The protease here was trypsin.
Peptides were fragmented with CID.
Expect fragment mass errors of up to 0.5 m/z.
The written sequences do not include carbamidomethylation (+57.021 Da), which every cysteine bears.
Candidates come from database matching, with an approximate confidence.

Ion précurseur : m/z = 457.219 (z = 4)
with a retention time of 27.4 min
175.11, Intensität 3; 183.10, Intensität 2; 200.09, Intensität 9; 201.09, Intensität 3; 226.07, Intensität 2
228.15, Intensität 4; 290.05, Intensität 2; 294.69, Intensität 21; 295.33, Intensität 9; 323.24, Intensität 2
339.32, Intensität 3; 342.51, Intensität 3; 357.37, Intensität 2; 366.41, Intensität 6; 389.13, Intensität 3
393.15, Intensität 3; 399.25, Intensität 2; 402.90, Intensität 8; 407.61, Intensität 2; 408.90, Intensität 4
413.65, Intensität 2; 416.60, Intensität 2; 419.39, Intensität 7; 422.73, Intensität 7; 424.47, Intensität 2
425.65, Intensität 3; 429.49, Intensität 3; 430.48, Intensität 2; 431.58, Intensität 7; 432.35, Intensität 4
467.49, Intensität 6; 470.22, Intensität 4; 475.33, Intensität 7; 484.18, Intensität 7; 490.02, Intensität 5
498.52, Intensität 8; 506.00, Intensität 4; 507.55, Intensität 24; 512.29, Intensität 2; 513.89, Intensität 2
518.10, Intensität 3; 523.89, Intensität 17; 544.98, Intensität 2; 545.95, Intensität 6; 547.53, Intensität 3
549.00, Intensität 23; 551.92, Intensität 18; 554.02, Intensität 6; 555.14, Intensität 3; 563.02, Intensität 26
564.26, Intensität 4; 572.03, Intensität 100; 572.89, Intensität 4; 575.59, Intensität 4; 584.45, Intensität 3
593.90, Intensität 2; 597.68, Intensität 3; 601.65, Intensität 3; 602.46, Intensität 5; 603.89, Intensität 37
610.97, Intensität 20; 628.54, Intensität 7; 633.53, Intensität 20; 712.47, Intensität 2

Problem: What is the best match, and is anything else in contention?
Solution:
* QETENKYETDLGKDR [confident, 99%]

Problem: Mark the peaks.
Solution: y1 = 175.11, y2 = 290.05, y4 = 475.33, y5++ = 294.69, y7++ = 402.90, y9++ = 549.00, y13+++ = 523.89, y10-H2O++ = 603.89, b10-H2O++ = 610.97

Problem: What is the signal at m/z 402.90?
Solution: It is y7++ at m/z 402.90: the last 7 residues (TDLGKDR), charge 2+.

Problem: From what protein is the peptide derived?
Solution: SH3 and multiple ankyrin repeat domains protein 2 (Shank2, Q80Z38, Mus musculus), residues 901 to 915.